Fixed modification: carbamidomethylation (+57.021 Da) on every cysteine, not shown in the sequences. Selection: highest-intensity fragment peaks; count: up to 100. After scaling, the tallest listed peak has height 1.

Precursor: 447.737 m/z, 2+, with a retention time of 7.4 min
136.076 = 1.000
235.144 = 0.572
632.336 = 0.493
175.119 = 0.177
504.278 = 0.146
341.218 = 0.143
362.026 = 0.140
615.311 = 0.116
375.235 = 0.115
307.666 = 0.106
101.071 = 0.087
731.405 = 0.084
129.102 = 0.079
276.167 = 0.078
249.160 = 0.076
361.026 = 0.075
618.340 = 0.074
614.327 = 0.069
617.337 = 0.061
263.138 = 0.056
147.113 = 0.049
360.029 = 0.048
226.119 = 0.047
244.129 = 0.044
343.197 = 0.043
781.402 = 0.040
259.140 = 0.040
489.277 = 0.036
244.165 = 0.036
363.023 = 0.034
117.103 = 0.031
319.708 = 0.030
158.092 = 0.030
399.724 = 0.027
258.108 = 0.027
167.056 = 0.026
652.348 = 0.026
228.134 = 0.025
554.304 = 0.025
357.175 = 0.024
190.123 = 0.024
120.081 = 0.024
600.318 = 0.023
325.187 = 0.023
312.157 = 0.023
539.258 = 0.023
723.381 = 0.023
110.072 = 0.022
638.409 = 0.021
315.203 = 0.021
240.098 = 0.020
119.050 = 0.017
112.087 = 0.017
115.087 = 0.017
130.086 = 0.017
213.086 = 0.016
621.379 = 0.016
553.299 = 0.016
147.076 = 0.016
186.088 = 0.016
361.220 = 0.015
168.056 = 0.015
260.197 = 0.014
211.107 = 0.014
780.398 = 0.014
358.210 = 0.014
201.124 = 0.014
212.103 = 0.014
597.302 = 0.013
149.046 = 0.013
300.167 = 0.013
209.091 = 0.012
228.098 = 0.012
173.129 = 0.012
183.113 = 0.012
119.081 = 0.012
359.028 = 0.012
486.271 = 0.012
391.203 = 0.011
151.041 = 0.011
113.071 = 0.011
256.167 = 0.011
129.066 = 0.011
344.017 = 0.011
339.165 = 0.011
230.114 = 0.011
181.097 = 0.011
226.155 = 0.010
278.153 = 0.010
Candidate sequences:
1. YVQEVTR - 99%
Modified residues: none
Backbone bonds with an ion: 6 of 6
Protein match: NACHT domain-containing protein (CHLRE_17g723450v5, A0A2K3CQG1)
Taxon: Chlamydomonas reinhardtii
Residues whose order the peaks leave open: none
What each peak is:
136.076 → immonium Y
235.144 → a2
632.336 → y5
175.119 → y1
504.278 → y4
615.311 → y5-NH3
375.235 → y3
307.666 → y5-H2O(2+)
101.071 → immonium Q
731.405 → y6
276.167 → y2
614.327 → y5-H2O
263.138 → b2
244.129 → y4-NH3(2+)
259.140 → y2-NH3
158.092 → y1-NH3
258.108 → internal QE
228.134 → internal VQ
357.175 → internal VQE
240.098 → internal QE-H2O
112.087 → immonium R-NH3
358.210 → y3-NH3
201.124 → internal VT
173.129 → internal VT-CO
183.113 → internal VT-H2O
486.271 → y4-H2O
339.165 → internal VQE-H2O
230.114 → internal QE-CO
Another precursor seems to contribute: LYQQSVR (2+), giving y3 361.220, y4 489.277, y5 617.337, y6 780.398

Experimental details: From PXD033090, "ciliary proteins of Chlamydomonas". This one is from Chlamydomonas reinhardtii. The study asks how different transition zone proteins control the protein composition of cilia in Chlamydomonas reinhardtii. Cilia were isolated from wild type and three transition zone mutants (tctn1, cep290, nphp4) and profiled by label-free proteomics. The sample: strain: 21gr (CC-1690, mt+); genotype: wild type; material: cilia. The proteins had been digested by trypsin. Acquired on Q Exactive HF with HCD.